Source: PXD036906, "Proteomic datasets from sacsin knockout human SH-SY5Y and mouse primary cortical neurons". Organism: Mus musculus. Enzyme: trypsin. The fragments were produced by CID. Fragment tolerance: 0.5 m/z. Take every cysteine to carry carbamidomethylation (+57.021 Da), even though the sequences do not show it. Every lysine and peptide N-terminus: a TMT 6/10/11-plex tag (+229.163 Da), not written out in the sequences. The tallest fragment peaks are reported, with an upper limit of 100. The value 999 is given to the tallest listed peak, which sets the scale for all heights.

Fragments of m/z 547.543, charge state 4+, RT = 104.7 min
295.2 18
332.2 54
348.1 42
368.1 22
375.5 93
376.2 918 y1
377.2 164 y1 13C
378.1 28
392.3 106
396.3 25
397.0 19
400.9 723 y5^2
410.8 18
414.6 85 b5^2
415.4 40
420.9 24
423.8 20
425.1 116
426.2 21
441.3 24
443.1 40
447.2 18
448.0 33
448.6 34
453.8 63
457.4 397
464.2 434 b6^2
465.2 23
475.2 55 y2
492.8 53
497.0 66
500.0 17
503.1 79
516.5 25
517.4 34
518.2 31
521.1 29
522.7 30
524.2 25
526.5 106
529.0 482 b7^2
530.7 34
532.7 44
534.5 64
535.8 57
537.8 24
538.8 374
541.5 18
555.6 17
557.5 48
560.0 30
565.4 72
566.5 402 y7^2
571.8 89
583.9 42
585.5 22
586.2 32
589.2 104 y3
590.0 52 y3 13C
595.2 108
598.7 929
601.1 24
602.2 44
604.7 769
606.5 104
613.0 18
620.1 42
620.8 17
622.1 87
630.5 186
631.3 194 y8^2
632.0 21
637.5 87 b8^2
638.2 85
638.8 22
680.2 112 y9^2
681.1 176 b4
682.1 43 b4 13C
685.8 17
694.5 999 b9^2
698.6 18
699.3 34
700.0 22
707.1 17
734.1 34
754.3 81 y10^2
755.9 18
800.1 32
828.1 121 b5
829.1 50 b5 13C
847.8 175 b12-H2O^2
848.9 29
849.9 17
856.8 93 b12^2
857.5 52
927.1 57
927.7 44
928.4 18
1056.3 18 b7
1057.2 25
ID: NSSYFVEW(diox)IPNNVK
Confidence: highly likely, 90%
Also possible: -
PTMs: dioxidation on W8 | Chemical formula: C95[13C]8H153N21[15N]2O29 | Calculated mass: 2186.1414 Da | Backbone bonds with an ion: 9 of 13 | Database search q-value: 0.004 | Neutral mass: 2186.143 Da